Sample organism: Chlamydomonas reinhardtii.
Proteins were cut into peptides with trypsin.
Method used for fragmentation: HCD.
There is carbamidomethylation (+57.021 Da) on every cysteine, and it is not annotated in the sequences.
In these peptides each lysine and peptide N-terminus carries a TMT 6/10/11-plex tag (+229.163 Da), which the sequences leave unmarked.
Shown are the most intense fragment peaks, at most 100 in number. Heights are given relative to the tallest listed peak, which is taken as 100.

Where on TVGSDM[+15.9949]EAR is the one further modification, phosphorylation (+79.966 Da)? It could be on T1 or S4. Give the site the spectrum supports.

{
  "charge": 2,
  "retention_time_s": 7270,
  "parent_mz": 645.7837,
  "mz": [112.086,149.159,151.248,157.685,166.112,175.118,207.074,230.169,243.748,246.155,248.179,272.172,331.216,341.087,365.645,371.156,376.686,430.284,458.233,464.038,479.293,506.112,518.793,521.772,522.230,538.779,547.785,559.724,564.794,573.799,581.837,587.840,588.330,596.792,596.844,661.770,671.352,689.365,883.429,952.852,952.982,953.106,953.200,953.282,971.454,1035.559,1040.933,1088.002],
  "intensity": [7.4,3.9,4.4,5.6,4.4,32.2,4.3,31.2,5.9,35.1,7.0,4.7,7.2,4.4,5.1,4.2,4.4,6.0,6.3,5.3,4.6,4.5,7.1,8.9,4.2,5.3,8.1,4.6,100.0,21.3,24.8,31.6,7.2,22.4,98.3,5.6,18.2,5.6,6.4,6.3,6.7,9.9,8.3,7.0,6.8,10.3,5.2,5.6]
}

The signal assigned to b1 at 331.216 and b2 at 430.284 is compatible with S4 and not with T1. The site is S4: TVGS[+79.9663]DM[+15.9949]EAR.

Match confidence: 0.99
Fragment matches: imm. R-NH3 = 112.086 | y1 = 175.118 | intact tag = 230.169 | y2 = 246.155 | b1 = 331.216 | b2 = 430.284 | y4-CH4SO = 458.233 | y4 = 522.230 | parent-H3PO4++ = 596.792 | b5-H3PO4 = 671.352